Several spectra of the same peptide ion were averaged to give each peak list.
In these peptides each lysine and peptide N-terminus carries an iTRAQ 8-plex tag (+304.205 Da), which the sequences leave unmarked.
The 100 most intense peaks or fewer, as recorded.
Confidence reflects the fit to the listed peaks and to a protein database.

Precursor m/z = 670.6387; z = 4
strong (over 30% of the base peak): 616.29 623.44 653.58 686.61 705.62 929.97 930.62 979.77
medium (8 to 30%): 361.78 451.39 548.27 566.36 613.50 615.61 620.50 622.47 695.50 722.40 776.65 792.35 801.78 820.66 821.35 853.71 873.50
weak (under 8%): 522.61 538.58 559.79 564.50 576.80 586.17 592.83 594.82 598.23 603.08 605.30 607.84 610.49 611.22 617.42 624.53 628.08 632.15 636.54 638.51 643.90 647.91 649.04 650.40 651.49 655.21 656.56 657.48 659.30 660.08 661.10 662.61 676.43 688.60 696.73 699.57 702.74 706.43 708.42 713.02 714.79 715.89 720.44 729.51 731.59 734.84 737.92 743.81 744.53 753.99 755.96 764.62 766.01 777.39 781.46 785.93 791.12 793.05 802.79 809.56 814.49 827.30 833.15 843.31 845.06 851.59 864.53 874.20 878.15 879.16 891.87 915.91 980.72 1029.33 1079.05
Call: LVYDALVWSSLHGLVVGDK (confidence 0.99)
Monoisotopic mass: 2678.5257 Da; Bond coverage: 8 of 18; Source protein: Glutathione synthetase, chloroplastic (GSH2, P46416); Protein positions: 82-100; Organism: Arabidopsis thaliana; Order not shown by the fragments: L1-V7, W8-L11, H12-G13
Fragment annotation: 451.39 is y1 | 566.36 is y2 | 623.44 is y3 | 722.40 is y4 | 361.78 is y4(2+) | 821.35 is y5 | 801.78 is y12(2+) | 776.65 is b11(2+) | 873.50 is b13(2+) | 929.97 is b14(2+) | 548.27 is y2-H2O | 979.77 is b15(2+) or b6 | 624.53 is y3 isotope

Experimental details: Species sampled: Arabidopsis thaliana. The fragments were produced by CID. Fragment m/z values are accurate only to about 0.5.